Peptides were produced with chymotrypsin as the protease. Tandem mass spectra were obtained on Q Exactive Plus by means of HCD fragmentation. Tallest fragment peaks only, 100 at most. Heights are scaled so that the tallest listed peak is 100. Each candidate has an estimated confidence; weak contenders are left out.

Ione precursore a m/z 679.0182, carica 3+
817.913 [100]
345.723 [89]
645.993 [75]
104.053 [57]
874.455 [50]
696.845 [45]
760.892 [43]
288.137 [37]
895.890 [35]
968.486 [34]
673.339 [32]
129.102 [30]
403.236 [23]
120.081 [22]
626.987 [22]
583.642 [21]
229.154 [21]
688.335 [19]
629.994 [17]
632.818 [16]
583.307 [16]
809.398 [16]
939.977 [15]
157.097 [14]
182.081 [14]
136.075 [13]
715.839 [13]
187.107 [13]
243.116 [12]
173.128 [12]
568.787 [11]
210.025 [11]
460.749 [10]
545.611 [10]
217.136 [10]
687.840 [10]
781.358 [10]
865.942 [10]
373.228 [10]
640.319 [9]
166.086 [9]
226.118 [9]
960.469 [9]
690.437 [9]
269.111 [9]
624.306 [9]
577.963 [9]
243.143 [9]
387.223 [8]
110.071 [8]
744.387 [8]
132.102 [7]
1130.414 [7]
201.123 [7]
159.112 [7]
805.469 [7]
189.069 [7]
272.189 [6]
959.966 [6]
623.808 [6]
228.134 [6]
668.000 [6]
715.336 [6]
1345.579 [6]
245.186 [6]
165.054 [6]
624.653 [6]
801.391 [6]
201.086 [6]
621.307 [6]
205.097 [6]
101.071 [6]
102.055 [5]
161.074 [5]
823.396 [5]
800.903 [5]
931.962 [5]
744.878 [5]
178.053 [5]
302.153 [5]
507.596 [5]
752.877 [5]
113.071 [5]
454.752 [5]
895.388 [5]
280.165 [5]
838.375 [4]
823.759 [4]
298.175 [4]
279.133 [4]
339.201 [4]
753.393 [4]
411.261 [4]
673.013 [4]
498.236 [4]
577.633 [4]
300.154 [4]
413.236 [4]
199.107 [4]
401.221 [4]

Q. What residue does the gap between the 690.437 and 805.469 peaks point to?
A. The spacing of 115.032 matches aspartate (D), whose residue mass is 115.027.

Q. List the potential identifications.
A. VGMLNKQQSEDDVRRLF
Conf.: confident, 99%

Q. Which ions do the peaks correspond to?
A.
| m/z | ion |
|---|---|
| 101.071 | immonium Q |
| 102.055 | immonium E |
| 104.053 | immonium M |
| 120.081 | immonium F |
| 129.102 | a_2 |
| 157.097 | b_2 |
| 161.074 | internal-GM-CO |
| 166.086 | y_1 |
| 189.069 | internal-GM |
| 228.134 | internal-LN |
| 243.143 | internal-NK |
| 288.137 | b_3 |
| 302.153 | internal-GML |
| 345.723 | y_5(2+) |
| 373.228 | a_4 |
| 401.221 | b_4 |
| 403.236 | y_6(2+) |
| 460.749 | y_7(2+) |
| 498.236 | b_5-NH3 |
| 568.787 | y_9(2+) |
| 583.307 | y_14(3+) |
| 583.642 | y_14(3+) isotope |
| 623.808 | y_10-H2O(2+) |
| 624.306 | y_10-NH3(2+) |
| 626.987 | y_15(3+) |
| 632.818 | y_10(2+) |
| 645.993 | y_16(3+) |
| 673.013 | parent-H2O(3+) |
| 673.339 | parent-NH3(3+) |
| 687.840 | y_11-H2O(2+) |
| 688.335 | y_11-NH3(2+) |
| 690.437 | y_5 |
| 696.845 | y_11(2+) |
| 760.892 | y_12(2+) |
| 805.469 | y_6 |
| 809.398 | y_13-NH3(2+) |
| 817.913 | y_13(2+) |
| 865.942 | y_14-NH3(2+) |
| 874.455 | y_14(2+) |
| 939.977 | y_15(2+) |
| 959.966 | y_16-NH3(2+) |
| 960.469 | y_16-NH3(2+) isotope |
| 968.486 | y_16(2+) |